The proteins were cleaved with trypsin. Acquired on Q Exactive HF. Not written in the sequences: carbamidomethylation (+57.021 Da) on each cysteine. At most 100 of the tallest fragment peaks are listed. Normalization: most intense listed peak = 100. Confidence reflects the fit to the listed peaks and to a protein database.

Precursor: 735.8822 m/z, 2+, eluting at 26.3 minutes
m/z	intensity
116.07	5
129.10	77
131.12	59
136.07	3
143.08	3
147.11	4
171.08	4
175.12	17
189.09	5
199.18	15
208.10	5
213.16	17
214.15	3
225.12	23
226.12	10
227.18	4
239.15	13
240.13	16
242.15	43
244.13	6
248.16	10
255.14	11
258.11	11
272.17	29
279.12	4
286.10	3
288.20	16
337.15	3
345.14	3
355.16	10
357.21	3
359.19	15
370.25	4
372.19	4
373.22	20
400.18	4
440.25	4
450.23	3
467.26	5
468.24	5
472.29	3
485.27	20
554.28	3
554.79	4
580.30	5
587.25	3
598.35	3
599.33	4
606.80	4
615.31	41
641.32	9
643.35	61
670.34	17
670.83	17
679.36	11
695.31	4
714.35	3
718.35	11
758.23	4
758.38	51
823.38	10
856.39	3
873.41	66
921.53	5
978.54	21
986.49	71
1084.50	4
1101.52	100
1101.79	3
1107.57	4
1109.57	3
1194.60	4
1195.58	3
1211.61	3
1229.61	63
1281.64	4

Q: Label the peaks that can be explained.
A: y10 at 1101.52 | y9 at 986.49 | y8 at 873.41 | y11 at 1229.61 | y6 at 643.35 | y7 at 758.38 | b2 at 242.15 | y11²⁺ at 615.31 | y2 at 272.17 | b2-NH3 at 225.12 | b4 at 485.27 | y3 at 373.22 | y1 at 175.12 | y12-NH3²⁺ at 670.83 | y12-H2O²⁺ at 670.34 | y2-NH3 at 255.14 | internal KD at 244.13 | b4-NH3 at 468.24 | b4-H2O at 467.26 | y11-NH3²⁺ at 606.80 | internal QKD at 372.19 | y10-NH3 at 1084.50 | b3 at 370.25 | b5 at 598.35 | y11-H2O at 1211.61 | a2 at 214.15 | internal KDI at 357.21 | y4 at 472.29

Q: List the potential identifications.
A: LQKDIDDGNVTPR (firm)

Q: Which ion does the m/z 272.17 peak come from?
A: That peak, m/z 272.17, is y2: the last 2 residues (PR), charge 1+.

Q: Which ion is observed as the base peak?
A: Identity of m/z 1101.52: y10 - the last 10 residues (DIDDGNVTPR), charge 1+.

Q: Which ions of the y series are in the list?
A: y1, y2, y3, y4, y6, y7, y8, y9, y10 and y11.

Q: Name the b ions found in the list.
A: b2, b3, b4 and b5.